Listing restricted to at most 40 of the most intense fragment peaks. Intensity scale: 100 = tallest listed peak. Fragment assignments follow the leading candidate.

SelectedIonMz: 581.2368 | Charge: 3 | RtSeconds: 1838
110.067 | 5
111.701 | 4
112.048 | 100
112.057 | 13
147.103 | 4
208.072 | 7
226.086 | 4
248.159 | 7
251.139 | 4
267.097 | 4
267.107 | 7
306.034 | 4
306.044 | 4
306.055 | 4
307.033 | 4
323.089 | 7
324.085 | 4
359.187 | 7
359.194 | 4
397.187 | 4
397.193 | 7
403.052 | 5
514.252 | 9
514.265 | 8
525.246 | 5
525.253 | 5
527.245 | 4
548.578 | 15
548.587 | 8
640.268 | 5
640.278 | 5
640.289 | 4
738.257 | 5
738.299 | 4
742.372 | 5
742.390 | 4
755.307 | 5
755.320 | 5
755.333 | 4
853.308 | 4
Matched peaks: 548.578 parent-98(3+), 514.265 y4, 248.159 y2, 397.193 b5-98, 525.253 b6-98, 640.278 b7-98, 738.257 b7, 742.372 y6, 755.307 b8-98, 359.194 y3-18
Suggested sequence: GRGGS(ph)QDDM(ox)DIHETK
Estimated confidence: very high, 99%
Modifications: phosphorylation on S5 and oxidation on M9 | Precursor mass error: +6.4 ppm | Backbone bonds with an ion: 4 of 14 | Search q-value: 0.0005 | Protein's organism: Chlamydomonas reinhardtii

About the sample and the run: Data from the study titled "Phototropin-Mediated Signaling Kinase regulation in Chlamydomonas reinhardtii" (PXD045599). This one is from Chlamydomonas reinhardtii. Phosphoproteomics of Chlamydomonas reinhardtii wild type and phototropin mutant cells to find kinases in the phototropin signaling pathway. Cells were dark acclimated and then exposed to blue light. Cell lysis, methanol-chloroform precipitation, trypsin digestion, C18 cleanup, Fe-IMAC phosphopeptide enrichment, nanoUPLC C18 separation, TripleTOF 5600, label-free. The protein sample was treated with trypsin for digestion. Tandem mass spectra were obtained on TripleTOF 5600.